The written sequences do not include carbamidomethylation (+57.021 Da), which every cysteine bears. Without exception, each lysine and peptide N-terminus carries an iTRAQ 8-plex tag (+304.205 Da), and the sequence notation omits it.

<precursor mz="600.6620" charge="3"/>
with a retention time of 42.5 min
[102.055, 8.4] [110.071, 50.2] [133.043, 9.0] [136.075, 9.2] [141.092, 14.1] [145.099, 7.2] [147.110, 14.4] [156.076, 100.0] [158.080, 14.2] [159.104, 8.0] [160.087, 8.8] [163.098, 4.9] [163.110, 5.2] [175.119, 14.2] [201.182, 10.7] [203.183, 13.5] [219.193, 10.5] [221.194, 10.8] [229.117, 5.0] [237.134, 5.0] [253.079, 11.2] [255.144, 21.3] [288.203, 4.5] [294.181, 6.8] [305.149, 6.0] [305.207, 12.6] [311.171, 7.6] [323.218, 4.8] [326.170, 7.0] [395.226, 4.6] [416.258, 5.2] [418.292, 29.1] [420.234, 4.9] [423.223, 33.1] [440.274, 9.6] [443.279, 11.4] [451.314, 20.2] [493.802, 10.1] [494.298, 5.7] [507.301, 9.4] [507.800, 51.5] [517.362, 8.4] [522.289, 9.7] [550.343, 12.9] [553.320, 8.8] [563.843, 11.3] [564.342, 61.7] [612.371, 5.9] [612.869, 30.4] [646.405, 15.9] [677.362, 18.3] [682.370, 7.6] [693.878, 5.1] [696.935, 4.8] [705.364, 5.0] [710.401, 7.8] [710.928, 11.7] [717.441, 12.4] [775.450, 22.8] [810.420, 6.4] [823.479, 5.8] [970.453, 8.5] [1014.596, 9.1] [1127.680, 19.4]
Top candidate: LVEALCQEHQIR, 99%
Mods: only the fixed ones
Elemental formula: C70[13C]7H130N23[15N]O23S
Theoretical neutral mass: 1798.9667 Da
Explained intensity: 21%
Bond coverage: 11 of 11
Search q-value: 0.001
What each peak is: 102.055 (immonium E) | 110.071 (immonium H) | 133.043 (immonium C(cam)) | 175.119 (y(1)) | 288.203 (y(2)) | 416.258 (y(3)) | 418.292 (b(1)) | 517.362 (b(2)) | 553.320 (y(4)) | 646.405 (b(3)) | 682.370 (y(5)) | 717.441 (b(4)) | 810.420 (y(6)) | 970.453 (y(7))

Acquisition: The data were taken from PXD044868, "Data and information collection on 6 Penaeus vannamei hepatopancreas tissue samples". The sample was obtained from Penaeus vannamei. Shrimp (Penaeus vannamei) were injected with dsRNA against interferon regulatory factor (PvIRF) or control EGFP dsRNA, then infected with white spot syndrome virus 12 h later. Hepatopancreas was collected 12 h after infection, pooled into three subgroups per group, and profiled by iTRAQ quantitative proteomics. Conditions of this sample: material: hepatopancreas; treatment: white spot syndrome virus infection; time: 12 h post infection. The peptides come from proteins digested with trypsin. The measurements were made on Q Exactive HF.